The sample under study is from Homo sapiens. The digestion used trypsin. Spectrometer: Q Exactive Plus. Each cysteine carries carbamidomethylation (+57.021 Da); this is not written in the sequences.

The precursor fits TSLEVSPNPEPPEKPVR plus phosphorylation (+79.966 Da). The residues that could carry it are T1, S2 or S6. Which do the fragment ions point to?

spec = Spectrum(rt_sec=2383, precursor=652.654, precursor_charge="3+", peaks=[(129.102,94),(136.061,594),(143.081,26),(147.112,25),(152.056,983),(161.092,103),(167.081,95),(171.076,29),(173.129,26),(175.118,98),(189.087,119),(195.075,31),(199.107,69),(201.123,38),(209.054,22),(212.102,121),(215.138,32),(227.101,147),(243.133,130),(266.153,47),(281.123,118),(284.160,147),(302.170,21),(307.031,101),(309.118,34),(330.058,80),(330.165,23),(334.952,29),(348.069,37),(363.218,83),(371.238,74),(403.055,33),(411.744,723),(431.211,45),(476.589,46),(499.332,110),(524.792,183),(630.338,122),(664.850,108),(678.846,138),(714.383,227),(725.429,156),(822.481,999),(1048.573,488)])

Modification site S6, peptide TSLEVS(ph)PNPEPPEKPVR. Checked against b2 at 189.087, b3 at 302.170 and b4 at 431.211: S6 fits, no fit for S2. The ions b2 at 189.087, b3 at 302.170 and b4 at 431.211 fit S6 and not T1.

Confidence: 0.99
Fragment assignments: 175.118 y1, 371.238 y3, 499.332 y4, 725.429 y6, 363.218 y6(2+), 822.481 y7, 411.744 y7(2+), 1048.573 y9, 524.792 y9(2+), 630.338 y11(2+), 189.087 b2, 302.170 b3, 431.211 b4, 664.850 y12-H3PO4(2+), 714.383 y13-H3PO4(2+), 171.076 b2-H2O, 284.160 b3-H2O, 161.092 a2, 173.129 int(SL-CO), 199.107 int(PE-CO), 201.123 int(SL), 212.102 int(PN), 215.138 int(LE-CO), 227.101 int(PE), 243.133 int(LE), 330.165 int(SLE)